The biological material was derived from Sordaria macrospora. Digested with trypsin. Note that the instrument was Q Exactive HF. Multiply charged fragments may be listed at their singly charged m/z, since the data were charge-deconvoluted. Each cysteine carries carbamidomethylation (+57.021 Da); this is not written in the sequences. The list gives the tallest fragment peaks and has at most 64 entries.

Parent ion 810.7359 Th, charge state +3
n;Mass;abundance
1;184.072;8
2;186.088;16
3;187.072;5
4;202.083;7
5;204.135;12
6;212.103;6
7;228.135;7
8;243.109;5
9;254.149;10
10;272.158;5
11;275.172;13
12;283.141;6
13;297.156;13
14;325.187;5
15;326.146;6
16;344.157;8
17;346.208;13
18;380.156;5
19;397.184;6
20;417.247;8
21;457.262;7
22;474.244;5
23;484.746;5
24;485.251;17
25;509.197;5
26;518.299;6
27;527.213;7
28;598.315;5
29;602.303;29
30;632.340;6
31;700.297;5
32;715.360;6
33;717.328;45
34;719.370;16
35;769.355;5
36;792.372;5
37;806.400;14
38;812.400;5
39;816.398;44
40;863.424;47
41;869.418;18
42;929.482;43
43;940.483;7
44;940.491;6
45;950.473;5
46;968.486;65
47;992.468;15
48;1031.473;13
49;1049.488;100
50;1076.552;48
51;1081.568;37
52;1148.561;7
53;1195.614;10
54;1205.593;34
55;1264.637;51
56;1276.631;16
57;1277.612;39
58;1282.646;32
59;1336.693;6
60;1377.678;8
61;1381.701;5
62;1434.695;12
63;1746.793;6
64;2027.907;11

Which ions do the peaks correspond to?
y2 204.135
y3 275.172
y4 346.208
y5 417.247
y6 518.299
y7 632.340
y8 719.370
y9 806.400
y10 863.424
y11 992.468
y12 1049.488
y13 1148.561
b4 485.251
b7 812.400
b8 869.418
b9 968.486
b9²⁺ 484.746
b10 1081.568
b11 1195.614
b11²⁺ 598.315
b12 1282.646
y12-H2O 1031.473
b9-H2O 950.473
b12-H2O 1264.637
a9 940.491
int(NS-H2O) 184.072
int(EG) 187.072
int(NS) 202.083
int(LN) 228.135

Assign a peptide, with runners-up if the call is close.
YLAHPTEGVLNSVGEGSSNTAAAGK (prob. 0.99)

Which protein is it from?
PCI domain-containing protein (SMACR_06143, A0A8S8ZEF2), residues 54 to 78.

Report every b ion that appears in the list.
b4, b7, b8, b9, b10, b11 and b12.